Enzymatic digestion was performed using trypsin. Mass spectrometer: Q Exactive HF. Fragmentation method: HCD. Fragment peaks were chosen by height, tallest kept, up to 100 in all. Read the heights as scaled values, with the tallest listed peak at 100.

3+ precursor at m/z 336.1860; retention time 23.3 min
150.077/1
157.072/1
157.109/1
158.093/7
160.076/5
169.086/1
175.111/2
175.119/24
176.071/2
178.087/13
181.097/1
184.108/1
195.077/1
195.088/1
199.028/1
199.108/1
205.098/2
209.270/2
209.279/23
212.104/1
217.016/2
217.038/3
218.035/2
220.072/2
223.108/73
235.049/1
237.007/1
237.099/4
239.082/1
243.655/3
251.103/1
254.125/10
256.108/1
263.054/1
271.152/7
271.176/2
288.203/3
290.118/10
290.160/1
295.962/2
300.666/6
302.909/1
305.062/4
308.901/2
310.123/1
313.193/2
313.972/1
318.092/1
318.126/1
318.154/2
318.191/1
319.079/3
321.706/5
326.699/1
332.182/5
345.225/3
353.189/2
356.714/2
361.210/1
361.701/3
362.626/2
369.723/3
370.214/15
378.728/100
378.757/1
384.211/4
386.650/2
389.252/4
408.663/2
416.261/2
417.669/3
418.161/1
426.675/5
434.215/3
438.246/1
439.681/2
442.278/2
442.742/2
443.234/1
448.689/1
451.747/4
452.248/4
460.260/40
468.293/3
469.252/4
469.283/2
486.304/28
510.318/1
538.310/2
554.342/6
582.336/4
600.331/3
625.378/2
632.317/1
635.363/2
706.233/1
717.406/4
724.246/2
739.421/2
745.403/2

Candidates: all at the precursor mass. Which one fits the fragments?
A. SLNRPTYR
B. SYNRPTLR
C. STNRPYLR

Option B. Matching the b and y ions to the spectrum gives 2 for A, 9 for B and 3 for C.

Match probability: 0.99
Fragment ions: 378.728 y6²⁺; 223.108 a2; 460.260 y7²⁺; 486.304 y4; 175.119 y1; 370.214 y6-NH3²⁺; 158.093 y1-NH3; 271.152 internal NR; 321.706 y5²⁺; 469.252 internal NRPT; 389.252 y3; 452.248 y7-NH3²⁺ isotope; 451.747 y7-NH3²⁺; 243.655 y4²⁺; 369.723 y6-H2O²⁺; 288.203 y2; 434.215 internal YNR; 468.293 y4-H2O; 313.193 y5-NH3²⁺; 625.378 y5-NH3; 739.421 y6-NH3; 271.176 y2-NH3; 251.103 b2; 157.109 y1-H2O; 181.097 internal PT-H2O; 199.108 internal PT